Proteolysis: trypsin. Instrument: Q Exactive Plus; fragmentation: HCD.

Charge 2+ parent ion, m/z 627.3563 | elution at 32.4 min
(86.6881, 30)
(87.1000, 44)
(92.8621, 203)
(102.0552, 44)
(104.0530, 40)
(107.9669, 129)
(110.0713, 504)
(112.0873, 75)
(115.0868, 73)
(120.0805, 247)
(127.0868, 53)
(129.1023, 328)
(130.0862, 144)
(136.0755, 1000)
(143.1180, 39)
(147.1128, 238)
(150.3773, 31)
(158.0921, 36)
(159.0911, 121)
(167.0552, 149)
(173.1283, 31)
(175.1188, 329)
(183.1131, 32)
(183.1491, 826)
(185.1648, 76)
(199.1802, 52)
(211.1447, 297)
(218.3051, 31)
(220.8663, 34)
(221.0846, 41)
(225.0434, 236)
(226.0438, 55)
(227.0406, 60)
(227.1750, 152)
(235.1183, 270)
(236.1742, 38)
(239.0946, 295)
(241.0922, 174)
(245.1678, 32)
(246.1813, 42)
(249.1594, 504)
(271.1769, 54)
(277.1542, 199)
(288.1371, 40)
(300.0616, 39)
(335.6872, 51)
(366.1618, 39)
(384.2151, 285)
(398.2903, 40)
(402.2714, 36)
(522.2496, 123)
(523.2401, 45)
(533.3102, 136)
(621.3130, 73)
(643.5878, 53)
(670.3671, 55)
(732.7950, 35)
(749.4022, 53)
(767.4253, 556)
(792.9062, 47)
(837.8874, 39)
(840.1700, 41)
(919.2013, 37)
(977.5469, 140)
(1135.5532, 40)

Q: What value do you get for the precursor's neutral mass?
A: The calculation (m/z − 1.00728) × 2 returns 1252.698 Da.

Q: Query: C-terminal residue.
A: Residue: lysine (K).

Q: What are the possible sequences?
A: LYPLPHMGVVK, probability 99%

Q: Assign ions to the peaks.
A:
104.0530: imm(M)
110.0713: imm(H)
129.1023: y1-H2O
130.0862: y1-NH3
136.0755: imm(Y)
147.1128: y1
183.1491: internal-PL-CO
211.1447: internal-PL
235.1183: internal-PH
246.1813: y2
249.1594: a2
277.1542: b2
288.1371: internal-MGV
335.6872: y6++
366.1618: internal-PHM
384.2151: y7++
402.2714: y4
522.2496: internal-PHMGV
533.3102: y5
621.3130: internal-PHMGVV
670.3671: y6
767.4253: y7

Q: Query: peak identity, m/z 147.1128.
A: The ion at m/z 147.1128 is y1, corresponding to the last residue (K), charge 1+.

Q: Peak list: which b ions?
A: b2.